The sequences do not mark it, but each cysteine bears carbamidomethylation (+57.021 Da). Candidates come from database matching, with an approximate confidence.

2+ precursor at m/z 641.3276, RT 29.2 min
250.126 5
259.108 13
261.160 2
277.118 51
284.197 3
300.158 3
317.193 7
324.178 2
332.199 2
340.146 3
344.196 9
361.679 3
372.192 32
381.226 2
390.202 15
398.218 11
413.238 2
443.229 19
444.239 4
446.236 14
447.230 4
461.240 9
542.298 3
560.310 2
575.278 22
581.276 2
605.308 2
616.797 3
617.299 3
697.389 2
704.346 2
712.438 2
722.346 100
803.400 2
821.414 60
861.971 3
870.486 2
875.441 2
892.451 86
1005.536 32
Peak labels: 317.193 is y3 +AAR, 446.236 is y4 +E, 575.278 is y5 +E, 722.346 is y6 +F, 361.679 is y6++, 821.414 is y7 +V, 892.451 is y8 +A, 1005.536 is y9 +I, 277.118 is b2 +EF, 390.202 is b3 +I, 461.240 is b4 +A, 560.310 is b5 +V, 803.400 is y7-H2O, 259.108 is b2-H2O, 372.192 is b3-H2O, 443.229 is b4-H2O, 542.298 is b5-H2O, 261.160 is int(FI), 284.197 is int(IAV), 332.199 is int(FIA)
ID: EFIAVFEEAAR 0.99
PTMs: none | Formula: C59H88N14O18 | Precursor mass error: +0.4 ppm | Share of listed intensity explained: 88% | Bonds covered: 7 of 10 | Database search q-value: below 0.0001 | From protein: GMP synthase [glutamine-hydrolyzing] (guaA, Q1D5W6) | Residues: 307-317 | Organism: Myxococcus xanthus | Measured neutral mass: 1280.641 Da

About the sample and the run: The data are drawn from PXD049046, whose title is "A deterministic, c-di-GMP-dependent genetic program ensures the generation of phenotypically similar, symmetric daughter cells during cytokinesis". Taxon: Myxococcus xanthus. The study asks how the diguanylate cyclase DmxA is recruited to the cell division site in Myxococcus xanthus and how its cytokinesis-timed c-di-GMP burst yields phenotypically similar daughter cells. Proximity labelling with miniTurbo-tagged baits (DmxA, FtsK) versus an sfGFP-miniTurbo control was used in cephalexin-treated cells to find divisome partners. The sample: material: cells; treatment: biotin 100 µM and cephalexin 35 µg/ml; time: 4 h; medium: 1% CTT liquid medium; extract: streptavidin enrichment of biotinylated proteins, on-bead tryptic digest. The protein sample was treated with trypsin for digestion. Acquisition: HCD on Orbitrap Exploris 480.